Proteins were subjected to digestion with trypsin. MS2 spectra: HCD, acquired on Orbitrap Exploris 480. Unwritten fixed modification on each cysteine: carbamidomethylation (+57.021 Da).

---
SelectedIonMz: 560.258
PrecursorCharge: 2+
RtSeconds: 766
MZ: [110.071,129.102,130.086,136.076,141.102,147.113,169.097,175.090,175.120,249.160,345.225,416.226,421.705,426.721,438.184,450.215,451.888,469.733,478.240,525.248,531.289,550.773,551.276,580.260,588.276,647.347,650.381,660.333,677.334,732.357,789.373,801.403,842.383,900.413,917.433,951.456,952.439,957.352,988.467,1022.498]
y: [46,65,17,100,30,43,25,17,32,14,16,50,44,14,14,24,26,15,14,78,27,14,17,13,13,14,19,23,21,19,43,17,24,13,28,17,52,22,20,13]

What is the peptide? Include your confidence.
MAQEEADGIR [99%]

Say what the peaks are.
ion	m/z
y1	175.120
y3	345.225
y5	531.289
y6	660.333
y7	789.373
y8	917.433
y9	988.467
y8-NH3	900.413
y8-H2O 2+	450.215
a2	175.090

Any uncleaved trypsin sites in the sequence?
It has none.

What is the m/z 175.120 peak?
That peak, m/z 175.120, is y1: the last residue (R), charge 1+.

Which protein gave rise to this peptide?
Sorting nexin-33 (Snx33, Q4VAA7), residues 508 to 517.